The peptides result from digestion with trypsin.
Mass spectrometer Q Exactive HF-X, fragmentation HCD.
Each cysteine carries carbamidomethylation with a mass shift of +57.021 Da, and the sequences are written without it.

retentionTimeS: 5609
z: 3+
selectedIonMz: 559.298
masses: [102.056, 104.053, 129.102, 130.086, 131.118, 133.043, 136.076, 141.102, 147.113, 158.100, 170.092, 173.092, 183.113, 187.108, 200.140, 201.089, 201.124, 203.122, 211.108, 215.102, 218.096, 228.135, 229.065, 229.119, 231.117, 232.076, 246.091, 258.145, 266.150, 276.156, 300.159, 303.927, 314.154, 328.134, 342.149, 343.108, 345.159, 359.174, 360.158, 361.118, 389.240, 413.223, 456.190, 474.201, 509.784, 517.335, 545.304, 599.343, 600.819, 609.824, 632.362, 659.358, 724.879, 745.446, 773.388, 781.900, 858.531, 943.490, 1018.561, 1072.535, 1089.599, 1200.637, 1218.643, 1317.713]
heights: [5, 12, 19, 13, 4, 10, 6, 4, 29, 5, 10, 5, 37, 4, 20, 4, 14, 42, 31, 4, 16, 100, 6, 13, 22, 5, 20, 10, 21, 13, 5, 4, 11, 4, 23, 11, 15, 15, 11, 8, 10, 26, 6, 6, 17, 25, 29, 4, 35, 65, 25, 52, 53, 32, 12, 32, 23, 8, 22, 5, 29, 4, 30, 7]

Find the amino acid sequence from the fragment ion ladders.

The precursor ion (m/z 559.298, charge 3+) has a neutral mass of 1674.872 Da.

Here is the y series, read from the C-terminus and starting from water plus a proton (19.018):
y1 147.113: +128.095 = K
y2 276.156: +129.043 = E
y3 389.240: +113.084 = L/I
y4 517.335: +128.095 = K
y5 632.362: +115.027 = D
y6 745.446: +113.084 = L/I
y7 858.531: +113.085 = L/I
y8 1018.561: +160.030 = C(+57.02)
y9 1089.599: +71.038 = A
y10 1218.643: +129.044 = E
y11 1317.713: +99.070 = V
Last y ion to whole peptide (MH+): 358.17 = an open gap

b series (read from the N-terminus; start 1.007, a proton):
b2 228.135: +227.128 = maybe A + R, or L/I + N, or Q + V; order not shown
b3 359.174: +131.039 = M

What the steps support is [227.128 Da]MVEACLLDKLEK; they leave the rest open. Any L could be I.

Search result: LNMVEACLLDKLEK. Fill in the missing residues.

LN accounts for the 227.128 gap (calc. 227.127).
The whole peptide comes to 1674.868 Da, against 1674.872 measured.

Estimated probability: 0.99
What each peak is:
Imm-E: 102.056
Imm-M: 104.053
y1-H2O: 129.102
y1-NH3: 130.086
Imm-C(cam): 133.043
y1: 147.113
int EA-CO: 173.092
a2: 200.140
int EA: 201.089
int VE-CO: 201.124
int MV-CO: 203.122
b2-NH3: 211.108
int NM-CO: 218.096
b2: 228.135
int VE: 229.119
int MV: 231.117
int AC: 232.076
int NM: 246.091
y2-H2O: 258.145
y2: 276.156
b3-NH3: 342.149
int EAC-H2O: 343.108
int NMV: 345.159
b3: 359.174
int MVE: 360.158
int EAC: 361.118
y3: 389.240
int NMVE: 474.201
y8^2+: 509.784
y4: 517.335
y9^2+: 545.304
y10-H2O^2+: 600.819
y10^2+: 609.824
y5: 632.362
y11^2+: 659.358
y12^2+: 724.879
y6: 745.446
y13-NH3^2+: 773.388
y13^2+: 781.900
y7: 858.531
y8: 1018.561
y9: 1089.599
y10-H2O: 1200.637
y10: 1218.643
y11: 1317.713